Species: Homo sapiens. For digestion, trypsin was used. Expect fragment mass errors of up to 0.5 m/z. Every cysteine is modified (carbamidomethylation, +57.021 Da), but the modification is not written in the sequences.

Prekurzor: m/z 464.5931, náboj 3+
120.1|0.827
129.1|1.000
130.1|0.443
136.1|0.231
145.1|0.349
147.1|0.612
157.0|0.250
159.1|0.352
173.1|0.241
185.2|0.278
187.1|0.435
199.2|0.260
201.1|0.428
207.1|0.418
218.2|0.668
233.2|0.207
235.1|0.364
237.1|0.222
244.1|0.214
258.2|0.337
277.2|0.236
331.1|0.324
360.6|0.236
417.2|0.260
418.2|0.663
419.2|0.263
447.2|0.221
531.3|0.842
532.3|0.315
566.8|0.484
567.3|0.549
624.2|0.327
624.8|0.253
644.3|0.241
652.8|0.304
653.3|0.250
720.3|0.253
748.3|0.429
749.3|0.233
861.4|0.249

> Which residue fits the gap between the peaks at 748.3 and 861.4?
The gap comes to 113.1. The residue that fits is leucine or isoleucine (L/I), residue mass 113.1.

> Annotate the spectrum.
120.1 -> imm F; 129.1 -> y1-H2O; 145.1 -> b2; 147.1 -> y1; 218.2 -> y2; 331.1 -> y3; 418.2 -> y4; 419.2 -> y4 M+1; 531.3 -> y5 or b10++; 567.3 -> y10++; 624.2 -> y11++; 652.8 -> y12++; 748.3 -> b7; 749.3 -> b7 M+1; 861.4 -> b8

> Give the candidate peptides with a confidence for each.
1) SGDFRNALLSLAK - 0.99

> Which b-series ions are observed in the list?
b2, b7 and b8.

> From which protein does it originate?
Annexin A1 (ANXA1, P04083), residues 173 to 185.

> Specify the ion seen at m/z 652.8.
The peak at m/z 652.8 belongs to y12++, i.e. the last 12 residues (GDFRNALLSLAK), charge 2+.